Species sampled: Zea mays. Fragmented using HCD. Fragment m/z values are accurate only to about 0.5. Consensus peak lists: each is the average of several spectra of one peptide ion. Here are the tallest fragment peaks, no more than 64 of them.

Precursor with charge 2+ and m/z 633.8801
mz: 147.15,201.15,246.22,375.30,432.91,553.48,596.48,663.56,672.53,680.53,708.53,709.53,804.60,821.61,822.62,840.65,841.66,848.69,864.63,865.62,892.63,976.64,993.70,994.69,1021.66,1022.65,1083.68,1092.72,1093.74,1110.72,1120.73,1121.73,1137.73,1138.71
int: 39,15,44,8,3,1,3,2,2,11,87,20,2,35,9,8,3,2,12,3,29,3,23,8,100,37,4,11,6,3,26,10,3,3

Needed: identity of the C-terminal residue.
Lysine (K)

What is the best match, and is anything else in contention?
RNGVPALIAEVK
ID confidence: 0.99

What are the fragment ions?
1021.66 b10
708.53 b7
246.22 y2
147.15 y1
1022.65 b10 isotope
821.61 b8
892.63 b9
1120.73 b11
993.70 a10
709.53 b7 isotope
864.63 a9
1092.72 y11-H2O or a11
680.53 a7
1121.73 b11 isotope
840.65 y8
375.30 y3
1110.72 y11
841.66 y8 isotope
804.60 b8-NH3
672.53 y6

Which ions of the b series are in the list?
b7, b8, b9, b10 and b11.

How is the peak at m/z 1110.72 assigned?
The signal at m/z 1110.72 corresponds to y11, namely the last 11 residues (NGVPALIAEVK), charge 1+.

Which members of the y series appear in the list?
y1, y2, y3, y6, y8 and y11.